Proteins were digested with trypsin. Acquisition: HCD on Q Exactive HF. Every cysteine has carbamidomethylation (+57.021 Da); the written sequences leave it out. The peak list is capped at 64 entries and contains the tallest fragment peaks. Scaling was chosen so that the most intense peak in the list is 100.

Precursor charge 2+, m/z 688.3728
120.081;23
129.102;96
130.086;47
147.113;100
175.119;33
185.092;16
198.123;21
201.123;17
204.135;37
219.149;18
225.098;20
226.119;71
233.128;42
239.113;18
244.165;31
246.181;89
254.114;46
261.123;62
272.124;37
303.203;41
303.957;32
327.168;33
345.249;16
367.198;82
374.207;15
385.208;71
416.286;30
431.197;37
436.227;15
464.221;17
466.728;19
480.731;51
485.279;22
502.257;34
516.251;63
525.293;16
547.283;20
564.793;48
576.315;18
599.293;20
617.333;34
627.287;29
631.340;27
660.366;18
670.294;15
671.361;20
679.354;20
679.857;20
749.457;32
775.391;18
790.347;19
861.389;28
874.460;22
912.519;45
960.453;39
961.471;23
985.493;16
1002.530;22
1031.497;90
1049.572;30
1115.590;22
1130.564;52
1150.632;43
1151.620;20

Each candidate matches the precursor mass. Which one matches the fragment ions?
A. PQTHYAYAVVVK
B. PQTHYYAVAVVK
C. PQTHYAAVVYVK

B fits best.

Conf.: 99%
Peaks accounted for: 147.11 y1 | 129.10 y1-H2O | 1031.50 b9 | 246.18 y2 | 226.12 b2 | 516.25 b9++ | 1130.56 b10 | 480.73 b8++ | 130.09 y1-NH3 | 912.52 y8 | 1150.63 y10 | 960.45 b8 | 431.20 b7++ | 327.17 b3 | 749.46 y7 | 416.29 y4 | 1049.57 y9 | 627.29 b5 | 861.39 b7 | 198.12 a2 | 599.29 a5 | 679.86 parent-NH3++ | 790.35 b6 | 239.11 TH internal | 464.22 b4 | 345.25 y3 | 525.29 y9++ | 436.23 a4